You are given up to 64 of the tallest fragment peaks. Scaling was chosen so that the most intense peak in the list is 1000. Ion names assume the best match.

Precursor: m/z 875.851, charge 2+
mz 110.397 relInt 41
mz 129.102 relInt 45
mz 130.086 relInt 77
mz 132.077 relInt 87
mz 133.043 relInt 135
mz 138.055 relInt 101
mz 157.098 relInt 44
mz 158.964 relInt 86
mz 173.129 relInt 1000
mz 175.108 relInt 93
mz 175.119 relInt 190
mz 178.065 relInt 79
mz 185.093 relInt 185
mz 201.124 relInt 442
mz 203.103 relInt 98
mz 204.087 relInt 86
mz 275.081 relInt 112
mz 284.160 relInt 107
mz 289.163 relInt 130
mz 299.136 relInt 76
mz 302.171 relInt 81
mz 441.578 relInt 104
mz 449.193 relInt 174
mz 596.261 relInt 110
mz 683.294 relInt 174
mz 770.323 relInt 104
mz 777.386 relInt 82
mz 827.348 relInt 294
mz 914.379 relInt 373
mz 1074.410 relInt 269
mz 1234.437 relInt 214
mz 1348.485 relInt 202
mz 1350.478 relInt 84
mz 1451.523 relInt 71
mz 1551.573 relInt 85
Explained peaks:
ion	m/z
a2	173.13
b2	201.12
y8	914.38
y7	827.35
y9	1074.41
y10	1234.44
y11	1348.49
y1	175.12
internal TT-H2O	185.09
y5	683.29
y3	449.19
immonium C(cam)	133.04
y2	289.16
internal NC[+57.0215]	275.08
y4	596.26
b3-H2O	284.16
y6	770.32
internal TT	203.10
internal TT-CO	175.11
b3	302.17
Suggested sequence: TVTTNC[+57.0215]C[+57.0215]SGSSFC[+57.0215]NR (confidence 99%)
Mods: carbamidomethylation on C6, carbamidomethylation on C7 and carbamidomethylation on C13
Monoisotopic mass: 1749.6869 Da
Explained intensity: 80%
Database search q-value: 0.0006
From protein: UPAR/Ly6 domain-containing protein (Gm9513, A0ABK0LEM8)
Position in protein: 83-97
Measured neutral mass: 1749.687 Da

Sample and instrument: The sample comes from Rattus norvegicus. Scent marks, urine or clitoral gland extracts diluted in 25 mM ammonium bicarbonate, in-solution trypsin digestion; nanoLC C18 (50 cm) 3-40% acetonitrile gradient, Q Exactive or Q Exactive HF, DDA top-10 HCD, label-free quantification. Conditions of this sample: method: nanoLC-MS/MS, data-dependent acquisition, label-free. The protease here was trypsin.